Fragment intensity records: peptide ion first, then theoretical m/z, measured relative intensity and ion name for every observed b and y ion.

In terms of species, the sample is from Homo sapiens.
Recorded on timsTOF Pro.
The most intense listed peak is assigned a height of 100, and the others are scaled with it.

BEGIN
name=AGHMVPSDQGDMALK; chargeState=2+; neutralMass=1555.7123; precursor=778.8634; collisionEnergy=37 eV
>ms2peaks
Mz 260.197 Int 48 y2+
Mz 266.125 Int 45 b3+
Mz 397.165 Int 100 b4+
Mz 496.234 Int 46 b5+
Mz 634.323 Int 38 y6+
Mz 762.381 Int 33 y7+
Mz 877.408 Int 22 y8+
Mz 923.404 Int 40 b9+
Mz 964.440 Int 28 y9+
Mz 1061.493 Int 47 y10+
Mz 1095.452 Int 26 b11+
Mz 1160.562 Int 38 y11+
Mz 1226.493 Int 63 b12+
Mz 1291.602 Int 43 y12+
END

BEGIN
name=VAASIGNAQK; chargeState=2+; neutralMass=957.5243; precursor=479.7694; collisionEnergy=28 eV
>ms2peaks
Mz 275.171 Int 22 y2+
Mz 329.182 Int 27 b4+
Mz 346.208 Int 28 y3+
Mz 460.251 Int 20 y4+
Mz 517.273 Int 85 y5+
Mz 613.330 Int 18 b7+
Mz 630.357 Int 37 y6+
Mz 717.389 Int 80 y7+
Mz 788.426 Int 100 y8+
Mz 812.426 Int 6 b9+
Mz 859.463 Int 72 y9+
END

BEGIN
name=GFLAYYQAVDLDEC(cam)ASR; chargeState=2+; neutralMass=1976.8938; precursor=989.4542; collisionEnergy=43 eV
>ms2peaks
Mz 205.097 Int 91 b2+
Mz 318.181 Int 89 b3+
Mz 389.218 Int 77 b4+
Mz 493.219 Int 89 y4+
Mz 552.282 Int 70 b5+
Mz 622.261 Int 100 y5+
Mz 715.345 Int 45 b6+
Mz 737.288 Int 35 y6+
Mz 843.404 Int 69 b7+
Mz 850.372 Int 55 y7+
Mz 914.441 Int 29 b8+
Mz 965.399 Int 99 y8+
Mz 1013.509 Int 46 b9+
Mz 1064.468 Int 58 y9+
Mz 1135.505 Int 44 y10+
Mz 1263.563 Int 17 y11+
Mz 1426.627 Int 18 y12+
Mz 1589.690 Int 100 y13+
END

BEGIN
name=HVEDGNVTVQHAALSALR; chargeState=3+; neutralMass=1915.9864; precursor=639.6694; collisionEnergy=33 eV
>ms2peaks
Mz 288.203 Int 5 y2+
Mz 359.240 Int 32 y3+
Mz 366.177 Int 53 b3+
Mz 426.696 Int 46 b8++
Mz 446.272 Int 26 y4+
Mz 481.204 Int 59 b4+
Mz 483.778 Int 40 y9++
Mz 559.356 Int 44 y5+
Mz 608.789 Int 17 b11++
Mz 630.393 Int 56 y6+
Mz 644.307 Int 42 b12++
Mz 652.269 Int 35 b6+
Mz 679.826 Int 45 b13++
Mz 701.430 Int 93 y7+
Mz 751.337 Int 39 b7+
Mz 779.884 Int 38 b15++
Mz 838.489 Int 54 y8+
Mz 840.937 Int 40 y16++
Mz 852.385 Int 31 b8+
Mz 890.471 Int 91 y17++
Mz 951.453 Int 31 b9+
Mz 966.548 Int 100 y9+
Mz 1065.616 Int 31 y10+
Mz 1079.512 Int 26 b10+
Mz 1166.664 Int 32 y11+
END

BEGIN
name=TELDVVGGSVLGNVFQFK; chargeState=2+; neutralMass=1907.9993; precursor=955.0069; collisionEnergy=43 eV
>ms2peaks
Mz 558.277 Int 100 b5+
Mz 569.308 Int 100 y4+
Mz 657.345 Int 34 b6+
Mz 714.367 Int 68 b7+
Mz 1051.594 Int 54 y9+
Mz 1252.668 Int 54 y12+
Mz 1351.737 Int 63 y13+
END

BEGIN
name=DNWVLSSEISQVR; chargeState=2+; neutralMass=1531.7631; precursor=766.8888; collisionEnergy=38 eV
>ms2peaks
Mz 416.156 Int 64 b3+
Mz 489.278 Int 29 y4+
Mz 515.225 Int 30 b4+
Mz 602.362 Int 28 y5+
Mz 628.309 Int 32 b5+
Mz 715.341 Int 37 b6+
Mz 731.405 Int 28 y6+
Mz 818.437 Int 55 y7+
Mz 905.469 Int 100 y8+
Mz 1018.553 Int 80 y9+
Mz 1044.500 Int 24 b9+
Mz 1117.621 Int 30 y10+
END

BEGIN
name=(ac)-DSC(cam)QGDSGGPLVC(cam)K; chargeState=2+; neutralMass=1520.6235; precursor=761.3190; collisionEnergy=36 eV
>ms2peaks
Mz 245.077 Int 61 b2+
Mz 307.143 Int 55 y2+
Mz 405.107 Int 22 b3+
Mz 406.212 Int 85 y3+
Mz 533.166 Int 60 b4+
Mz 590.188 Int 46 b5+
Mz 616.349 Int 39 y5+
Mz 673.370 Int 73 y6+
Mz 705.214 Int 100 b6+
Mz 730.392 Int 56 y7+
Mz 792.246 Int 52 b7+
Mz 817.424 Int 58 y8+
Mz 906.289 Int 46 b9+
Mz 932.451 Int 40 y9+
Mz 989.472 Int 58 y10+
Mz 1003.342 Int 79 b10+
Mz 1116.426 Int 26 b11+
Mz 1117.531 Int 35 y11+
Mz 1215.495 Int 48 b12+
Mz 1277.561 Int 7 y12+
END

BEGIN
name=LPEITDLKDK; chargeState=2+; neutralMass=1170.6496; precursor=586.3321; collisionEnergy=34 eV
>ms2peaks
Mz 211.144 Int 69 b2+
Mz 262.140 Int 46 y2+
Mz 340.187 Int 63 b3+
Mz 503.319 Int 100 y4+
Mz 618.346 Int 47 y5+
Mz 669.345 Int 41 b6+
Mz 719.393 Int 47 y6+
Mz 832.477 Int 44 y7+
Mz 910.524 Int 27 b8+
Mz 961.520 Int 35 y8+
Mz 1025.551 Int 36 b9+
Mz 1058.573 Int 20 y9+
END

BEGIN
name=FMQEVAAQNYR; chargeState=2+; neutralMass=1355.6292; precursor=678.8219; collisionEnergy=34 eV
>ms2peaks
Mz 407.175 Int 46 b3+
Mz 580.284 Int 100 y4+
Mz 635.286 Int 39 b5+
Mz 651.321 Int 50 y5+
Mz 722.358 Int 42 y6+
Mz 821.426 Int 38 y7+
Mz 950.469 Int 59 y8+
Mz 1078.528 Int 39 y9+
Mz 1209.568 Int 16 y10+
END

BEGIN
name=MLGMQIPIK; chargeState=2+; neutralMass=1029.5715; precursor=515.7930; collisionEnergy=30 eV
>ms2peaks
Mz 245.132 Int 5 b2+
Mz 357.250 Int 84 y3+
Mz 470.334 Int 35 y4+
Mz 598.392 Int 44 y5+
Mz 729.433 Int 38 y6+
Mz 786.454 Int 100 y7+
Mz 899.538 Int 55 y8+
END

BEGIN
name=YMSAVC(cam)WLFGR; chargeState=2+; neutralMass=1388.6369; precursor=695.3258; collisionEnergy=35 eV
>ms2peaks
Mz 295.111 Int 59 b2+
Mz 379.209 Int 64 y3+
Mz 492.293 Int 92 y4+
Mz 678.372 Int 100 y5+
Mz 712.279 Int 42 b6+
Mz 838.403 Int 99 y6+
Mz 937.471 Int 34 y7+
Mz 1008.508 Int 39 y8+
Mz 1095.540 Int 54 y9+
Mz 1226.581 Int 33 y10+
END

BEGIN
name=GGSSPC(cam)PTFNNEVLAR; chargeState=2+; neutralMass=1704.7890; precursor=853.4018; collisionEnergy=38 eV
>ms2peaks
Mz 359.240 Int 82 y3+
Mz 546.198 Int 59 b6+
Mz 643.250 Int 99 b7+
Mz 744.298 Int 73 b8+
Mz 815.437 Int 59 y7+
Mz 962.505 Int 58 y8+
Mz 1160.606 Int 80 y10+
Mz 1320.636 Int 58 y11+
Mz 1417.689 Int 100 y12+
END